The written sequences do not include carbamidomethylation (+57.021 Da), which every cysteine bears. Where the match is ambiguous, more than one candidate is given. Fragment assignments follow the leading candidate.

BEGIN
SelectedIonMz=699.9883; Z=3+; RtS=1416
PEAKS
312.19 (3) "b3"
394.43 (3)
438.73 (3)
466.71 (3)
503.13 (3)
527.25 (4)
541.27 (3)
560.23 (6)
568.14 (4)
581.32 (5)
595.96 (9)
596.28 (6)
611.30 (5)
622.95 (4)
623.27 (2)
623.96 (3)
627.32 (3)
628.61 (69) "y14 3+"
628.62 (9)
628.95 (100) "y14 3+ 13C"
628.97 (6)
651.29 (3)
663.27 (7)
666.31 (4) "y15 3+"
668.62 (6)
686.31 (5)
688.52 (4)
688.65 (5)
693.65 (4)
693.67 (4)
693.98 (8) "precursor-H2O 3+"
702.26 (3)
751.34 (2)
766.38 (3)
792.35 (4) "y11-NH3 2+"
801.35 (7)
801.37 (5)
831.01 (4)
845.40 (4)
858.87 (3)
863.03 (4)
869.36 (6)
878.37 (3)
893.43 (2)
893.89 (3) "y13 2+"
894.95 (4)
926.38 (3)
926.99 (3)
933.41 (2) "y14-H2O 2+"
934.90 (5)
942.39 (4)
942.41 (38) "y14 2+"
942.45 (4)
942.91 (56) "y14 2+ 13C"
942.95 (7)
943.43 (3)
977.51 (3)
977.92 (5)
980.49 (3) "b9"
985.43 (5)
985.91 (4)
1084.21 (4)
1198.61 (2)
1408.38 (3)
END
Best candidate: TLPADQKPECRPY[Phospho]WEK
P(correct): 60%
Other possibilities: anything else (prob. 40%)

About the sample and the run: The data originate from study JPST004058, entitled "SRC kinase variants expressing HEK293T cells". The sample was obtained from Homo sapiens. Experimental condition: strain: HEK293T; material: cell lysate; extract: TiO2 phosphopeptide enrichment. The enzyme used for digestion was trypsin.